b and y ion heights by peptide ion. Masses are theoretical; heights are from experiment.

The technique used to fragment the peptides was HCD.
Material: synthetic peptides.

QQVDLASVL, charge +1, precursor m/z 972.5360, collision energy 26
257.124(46) <b2>
356.193(39) <b3>
471.220(28) <b4>
584.304(62) <b5>
655.341(100) <b6>
716.419(10) <y7>
742.373(63) <b7>
841.441(70) <b8>

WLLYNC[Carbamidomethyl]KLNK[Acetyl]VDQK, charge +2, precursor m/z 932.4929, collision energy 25
275.171(72) <y2>
300.171(60) <b2>
390.198(43) <y3>
413.255(31) <b3>
489.267(12) <y4>
644.838(9) <y10^2>
726.369(50) <y11^2>
773.415(16) <y6>
782.911(100) <y12^2>
839.453(16) <y13^2>
886.499(15) <y7>
1091.571(12) <b8>
1174.625(14) <y9>
1288.668(33) <y10>
1451.731(41) <y11>
1474.787(14) <b11>
1589.814(57) <b12>

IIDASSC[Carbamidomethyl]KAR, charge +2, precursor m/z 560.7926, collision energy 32
175.119(8) <y1>
227.175(18) <b2>
246.156(3) <y2>
342.202(13) <b3>
354.677(2) <y6^2>
390.195(11) <y7^2>
447.709(23) <y8^2>
504.251(25) <y9^2>
534.282(2) <y4>
621.314(10) <y5>
708.346(23) <y6>
779.383(20) <y7>
894.410(100) <y8>
1007.494(8) <y9>

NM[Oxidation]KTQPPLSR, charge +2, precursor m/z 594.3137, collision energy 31
175.119(4) <y1>
262.086(24) <b2>
262.151(4) <y2>
390.181(7) <b3>
463.775(22) <y8^2>
472.288(7) <y4>
491.228(10) <b4>
537.292(15) <y9^2>
569.341(100) <y5>
619.287(11) <b5>
697.399(32) <y6>
798.447(70) <y7>
926.542(39) <y8>

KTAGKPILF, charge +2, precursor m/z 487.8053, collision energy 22
166.086(13) <y1>
230.150(15) <b2>
279.170(23) <y2>
301.187(5) <b3>
348.724(5) <b7^2>
358.208(5) <b4>
405.266(100) <b8^2>
423.758(2) <y8^2>
486.303(13) <b5>
489.307(17) <y4>
617.402(1) <y5>
674.424(7) <y6>
696.440(24) <b7>
745.461(38) <y7>
809.524(10) <b8>
846.508(81) <y8>

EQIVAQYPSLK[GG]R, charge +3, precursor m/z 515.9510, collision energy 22
175.119(2) <y1>
258.108(12) <b2>
357.716(58) <y5^2>
371.193(5) <b3>
417.257(3) <y2>
439.248(22) <y6^2>
470.261(5) <b4>
503.277(12) <y7^2>
530.341(3) <y3>
538.796(64) <y8^2>
541.298(6) <b5>
588.330(54) <y9^2>
617.373(12) <y4>
644.872(38) <y10^2>
669.357(24) <b6>
714.426(100) <y5>
832.420(7) <b7>
877.489(19) <y6>
1005.548(1) <y7>
1076.585(2) <y8>

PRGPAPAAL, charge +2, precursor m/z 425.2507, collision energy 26
132.102(40) <y1>
203.139(40) <y2>
254.161(4) <b2>
288.666(49) <b6^2>
311.183(1) <b3>
324.185(79) <b7^2>
359.703(66) <b8^2>
371.229(17) <y4>
479.272(51) <b5>
576.325(2) <b6>
647.362(100) <b7>
718.399(80) <b8>
752.441(1) <y8>

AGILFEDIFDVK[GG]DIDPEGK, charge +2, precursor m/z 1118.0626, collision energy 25
204.134(12) <y2>
242.150(22) <b3>
333.177(3) <y3>
355.234(19) <b4>
430.230(100) <y4>
502.302(16) <b5>
545.257(42) <y5>
631.345(16) <b6>
658.341(15) <y6>
746.372(33) <b7>
773.368(32) <y7>
802.894(2) <y13^2>
859.456(30) <b8>
867.415(5) <y14^2>
940.949(26) <y15^2>
997.491(29) <y16^2>
1006.524(14) <b9>
1015.505(38) <y8>
1016.499(14) <b17^2>
1054.033(6) <y17^2>
1114.574(25) <y9>
1121.551(22) <b10>
1220.620(17) <b11>
1229.601(46) <y10>
1376.669(65) <y11>
1462.758(11) <b12>
1489.753(17) <y12>
1577.785(7) <b13>
1604.780(25) <y13>
1690.869(9) <b14>
1733.823(18) <y14>
1805.896(20) <b15>
1880.891(9) <y15>

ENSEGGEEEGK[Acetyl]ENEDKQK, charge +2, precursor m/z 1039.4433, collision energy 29
147.113(10) <y1>
244.093(35) <b2>
275.171(34) <y2>
403.266(71) <y3>
518.293(15) <y4>
647.336(18) <y5>
761.379(54) <y6>
781.352(38) <y13^2>
809.863(81) <y14^2>
874.384(38) <y15^2>
890.421(58) <y7>
917.901(78) <y16^2>
974.922(31) <y17^2>
1060.527(14) <y8>
1117.548(100) <y9>
1246.591(39) <y10>
1375.634(36) <y11>
1561.698(15) <y13>
1618.719(30) <y14>

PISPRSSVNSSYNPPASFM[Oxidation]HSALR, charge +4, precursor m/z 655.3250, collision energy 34
175.119(19) <y1>
195.115(3) <y5^3>
211.144(18) <b2>
288.203(3) <y2>
292.169(5) <y5^2>
298.176(9) <b3>
359.240(4) <y3>
365.687(2) <y6^2>
378.190(2) <y10^3>
410.541(7) <y11^3>
439.221(4) <y7^2>
446.272(17) <y4>
469.756(10) <b9^2>
482.737(9) <y8^2>
513.272(11) <b10^2>
518.256(10) <y9^2>
551.330(2) <b5>
556.788(7) <b11^2>
566.782(44) <y10^2>
615.308(100) <y11^2>
638.320(2) <b12^2>
672.330(4) <y12^2>
695.341(8) <b13^2>
725.394(5) <b7>
730.366(9) <y6>
797.378(7) <y14^2>
815.394(8) <b23^3>
824.462(8) <b8>
877.435(5) <y7>
938.505(10) <b9>
964.467(11) <y8>
1025.537(5) <b10>
1035.504(8) <y9>
1112.569(11) <b11>
1132.557(26) <y10>
1229.609(10) <y11>
1275.633(5) <b12>
1389.676(6) <b13>

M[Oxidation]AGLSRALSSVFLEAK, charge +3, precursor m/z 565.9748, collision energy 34
147.113(45) <y1>
218.150(70) <y2>
219.080(32) <b2>
276.101(8) <b3>
347.193(17) <y3>
352.181(7) <b7^2>
389.185(2) <b4>
452.239(2) <b9^2>
460.277(26) <y4>
495.755(2) <b10^2>
607.345(50) <y5>
610.854(2) <y11^2>
632.318(2) <b6>
654.370(25) <y12^2>
703.356(7) <b7>
706.413(11) <y6>
710.912(15) <y13^2>
739.422(100) <y14^2>
774.941(42) <y15^2>
793.445(15) <y7>
816.440(4) <b8>
880.477(18) <y8>
990.504(7) <b10>
993.562(4) <y9>
1064.599(2) <y10>
1089.572(10) <b11>
1236.641(4) <b12>
1349.725(2) <b13>

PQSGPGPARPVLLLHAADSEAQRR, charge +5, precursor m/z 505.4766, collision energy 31
175.119(10) <y1>
226.119(31) <b2>
265.662(16) <y4^2>
313.151(8) <b3>
330.183(3) <y5^2>
370.172(2) <b4>
373.699(39) <y6^2>
380.855(52) <y10^3>
418.550(8) <y11^3>
424.722(2) <b9^2>
431.212(2) <y7^2>
456.244(2) <y12^3>
466.731(24) <y8^2>
467.225(10) <b5>
493.939(3) <y13^3>
502.249(100) <y9^2>
522.783(12) <b11^2>
524.246(1) <b6>
530.316(2) <y4>
531.307(2) <b16^3>
559.313(5) <y15^3>
570.779(65) <y10^2>
579.325(21) <b12^2>
593.328(3) <b18^3>
611.346(2) <y16^3>
627.321(23) <y11^2>
635.867(17) <b13^2>
665.353(2) <b20^3>
667.376(20) <y18^3>
683.863(9) <y12^2>
686.384(21) <y19^3>
692.409(9) <b14^2>
718.735(22) <y20^3>
737.742(18) <y21^3>
740.405(3) <y13^2>
746.390(5) <y6>
766.752(9) <y22^3>
838.466(3) <y15^2>
848.437(2) <b9>
1044.558(3) <b11>
1157.643(3) <b12>
1270.727(2) <b13>